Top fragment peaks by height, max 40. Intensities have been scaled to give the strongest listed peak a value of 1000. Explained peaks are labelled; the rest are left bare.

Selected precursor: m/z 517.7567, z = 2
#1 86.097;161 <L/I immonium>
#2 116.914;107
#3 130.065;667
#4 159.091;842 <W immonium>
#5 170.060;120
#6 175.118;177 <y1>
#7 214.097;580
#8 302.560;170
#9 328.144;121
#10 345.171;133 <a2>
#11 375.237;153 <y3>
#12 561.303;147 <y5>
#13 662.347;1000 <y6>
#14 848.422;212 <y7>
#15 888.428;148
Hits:
* WWTGEISR (confident)
Modifications: none; Calculated mass: 1033.4981 Da; Error: +0.7 ppm; Share of listed intensity explained: 60%; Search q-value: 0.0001; Observed mass: 1033.499 Da

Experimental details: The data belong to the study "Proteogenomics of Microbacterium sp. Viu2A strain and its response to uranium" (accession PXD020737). The sample under study is from Microbacterium sp. The enzyme used for digestion was trypsin. MS/MS acquired on Q Exactive HF.